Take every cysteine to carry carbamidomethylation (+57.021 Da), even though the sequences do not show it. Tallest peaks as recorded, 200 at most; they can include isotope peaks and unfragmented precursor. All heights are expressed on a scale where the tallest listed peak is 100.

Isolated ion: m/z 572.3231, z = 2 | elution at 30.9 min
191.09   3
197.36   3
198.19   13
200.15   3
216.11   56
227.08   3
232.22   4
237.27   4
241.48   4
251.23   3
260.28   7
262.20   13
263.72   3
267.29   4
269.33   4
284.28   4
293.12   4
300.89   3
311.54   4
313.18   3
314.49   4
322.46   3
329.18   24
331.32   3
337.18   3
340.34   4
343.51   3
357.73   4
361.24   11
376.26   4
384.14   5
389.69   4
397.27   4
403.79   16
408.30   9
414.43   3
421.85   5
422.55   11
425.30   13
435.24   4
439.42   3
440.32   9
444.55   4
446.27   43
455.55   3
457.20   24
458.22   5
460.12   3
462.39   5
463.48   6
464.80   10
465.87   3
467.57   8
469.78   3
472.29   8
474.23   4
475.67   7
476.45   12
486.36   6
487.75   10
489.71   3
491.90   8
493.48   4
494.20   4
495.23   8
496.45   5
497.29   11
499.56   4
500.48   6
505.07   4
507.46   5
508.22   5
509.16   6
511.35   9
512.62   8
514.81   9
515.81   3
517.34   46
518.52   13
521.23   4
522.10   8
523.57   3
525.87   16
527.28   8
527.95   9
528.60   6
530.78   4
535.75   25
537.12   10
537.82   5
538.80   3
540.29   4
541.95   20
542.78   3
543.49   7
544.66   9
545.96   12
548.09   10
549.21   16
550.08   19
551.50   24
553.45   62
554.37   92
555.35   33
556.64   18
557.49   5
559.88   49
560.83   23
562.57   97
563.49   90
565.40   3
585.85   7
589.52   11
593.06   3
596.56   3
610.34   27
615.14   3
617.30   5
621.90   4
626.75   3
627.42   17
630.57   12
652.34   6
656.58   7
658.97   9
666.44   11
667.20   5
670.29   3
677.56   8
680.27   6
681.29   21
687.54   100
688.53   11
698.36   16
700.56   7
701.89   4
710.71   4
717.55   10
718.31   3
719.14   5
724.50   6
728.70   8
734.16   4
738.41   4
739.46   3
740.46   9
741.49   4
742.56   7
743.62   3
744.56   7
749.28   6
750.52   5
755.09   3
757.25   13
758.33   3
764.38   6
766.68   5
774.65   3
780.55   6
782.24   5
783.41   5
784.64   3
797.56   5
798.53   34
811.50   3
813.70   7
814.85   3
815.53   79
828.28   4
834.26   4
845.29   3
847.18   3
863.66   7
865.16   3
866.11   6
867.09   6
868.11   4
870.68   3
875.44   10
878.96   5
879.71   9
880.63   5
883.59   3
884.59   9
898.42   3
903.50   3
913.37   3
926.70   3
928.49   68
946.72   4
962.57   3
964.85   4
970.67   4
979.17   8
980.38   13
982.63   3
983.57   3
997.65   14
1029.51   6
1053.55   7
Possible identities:
1) TNIQGIADALK: 0.99
PTMs: none
Elemental formula: C49H86N14O17
Precursor error: +1.8 ppm
Measured neutral mass: 1142.632 Da
Residues the ladder does not order: T1-N2, G5-I6
Labelled peaks:
- 198.19: b2-H2O
- 216.11: b2
- 260.28: y2
- 329.18: b3
- 331.32: y3
- 408.30: y8^2+
- 440.32: b4-NH3
- 446.27: y4
- 457.20: b4
- 458.22: b4 isotope
- 464.80: y9^2+
- 497.29: b5-NH3
- 517.34: y5
- 518.52: y5 isotope
- 610.34: b6-NH3
- 627.42: b6
- 681.29: b7-NH3
- 687.54: y7
- 688.53: y7 isotope
- 698.36: b7
- 815.53: y8
- 884.59: b9
- 928.49: y9
- 997.65: b10

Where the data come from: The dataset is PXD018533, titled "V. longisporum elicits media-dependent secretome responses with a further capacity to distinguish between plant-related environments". The material is from Verticillium longisporum. The sample: strain: Vl43; material: culture supernatant (exoproteome); medium: simulated xylem medium; time: 4 days in test medium after 4 days pre-culture. Protease for the digest: trypsin. Setup: LTQ Orbitrap Velos, CID. Fragment m/z values are accurate only to about 0.5.